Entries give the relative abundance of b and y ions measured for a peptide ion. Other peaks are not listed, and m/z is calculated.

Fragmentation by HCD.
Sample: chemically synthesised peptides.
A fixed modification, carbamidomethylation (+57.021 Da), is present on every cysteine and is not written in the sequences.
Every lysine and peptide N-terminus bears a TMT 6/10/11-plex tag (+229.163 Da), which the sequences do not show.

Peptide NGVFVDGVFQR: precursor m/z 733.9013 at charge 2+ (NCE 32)
175.119	207 y1,
344.213	138 b1,
401.235	103 b2,
500.303	207 b3,
606.336	1000 y5,
647.371	138 b4,
721.363	69 y6,
746.440	103 b5,
820.431	34 y7,
861.467	552 b6,
918.488	138 b7,
967.500	138 y8,
1017.557	172 b8,
1123.589	103 y10,
1164.625	69 b9,
1292.684	69 b10

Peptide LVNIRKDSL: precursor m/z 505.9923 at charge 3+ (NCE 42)
132.102	113 y1,
219.134	62 y2,
343.254	886 b1,
413.279	134 b5^2,
424.264	31 y5^2,
442.323	660 b2,
480.806	62 y6^2,
537.827	52 y7^2,
556.366	1000 b3,
587.361	330 y8^2,
669.450	186 b4,
691.419	216 y4,
825.551	52 b5,
1074.647	41 y7

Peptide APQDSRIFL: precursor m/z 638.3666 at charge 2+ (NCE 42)
132.102	40 y1,
279.170	210 y2,
301.207	1000 b1,
392.254	10 y3,
398.260	30 b2,
442.743	260 b6^2,
488.267	30 y8^2,
499.285	30 b7^2,
526.319	190 b3,
548.355	50 y4,
572.819	10 b8^2,
635.388	900 y5,
641.346	640 b4,
728.378	110 b5,
750.414	40 y6,
878.473	40 y7,
975.526	280 y8

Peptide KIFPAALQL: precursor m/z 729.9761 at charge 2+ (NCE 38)
132.102	20 y1,
260.160	60 y2,
373.245	10 y3,
472.820	50 b4^2,
508.339	600 b5^2,
543.857	1000 b6^2,
587.428	130 b1,
600.399	320 b7^2,
612.372	20 y6,
664.429	130 b8^2,
700.512	100 b2,
847.581	140 b3,
1015.670	70 b5,
1086.708	150 b6,
1199.792	70 b7

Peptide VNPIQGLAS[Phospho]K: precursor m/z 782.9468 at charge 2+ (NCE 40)
329.239	790 b1,
376.276	410 y1,
443.282	1000 b2,
540.334	210 b3,
653.418	230 b4,
781.477	180 b5,
838.498	160 b6,
951.582	100 b7,
1022.620	60 b8

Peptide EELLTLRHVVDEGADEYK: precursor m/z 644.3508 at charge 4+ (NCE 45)
270.173	20 y2^2,
359.213	110 b1,
376.276	1000 y1,
407.910	10 b8^3,
488.255	200 b2,
512.298	40 b11^3,
539.339	450 y2,
542.832	350 b7^2,
587.311	20 y13^3,
601.339	200 b3,
611.361	280 b8^2,
660.896	150 b9^2,
668.382	130 y3,
710.430	70 b10^2,
714.424	130 b4,
767.943	310 b11^2,
783.409	120 y4,
815.471	110 b5,
832.464	70 b12^2,
860.975	80 b13^2,
928.555	60 b6,
954.007	40 b15^2,
1084.656	40 b7

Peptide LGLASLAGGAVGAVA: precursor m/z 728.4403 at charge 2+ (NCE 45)
189.123	120 y2,
343.254	250 b1,
400.276	180 b2,
513.360	360 b3,
584.397	450 b4,
671.429	1000 b5,
784.513	620 b6,
855.550	200 b7,
912.572	210 b8,
969.593	530 b9,
1040.630	290 b10

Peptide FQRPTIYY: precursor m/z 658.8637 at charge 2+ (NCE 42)
182.081	290 y1,
345.145	500 y2,
377.239	1000 b1,
379.729	79 b4^2,
430.253	316 b5^2,
486.795	184 b6^2,
505.297	974 b2,
568.327	132 b7^2,
656.329	237 y5,
661.398	184 b3,
812.430	132 y6,
859.499	184 b5,
940.489	211 y7,
972.583	105 b6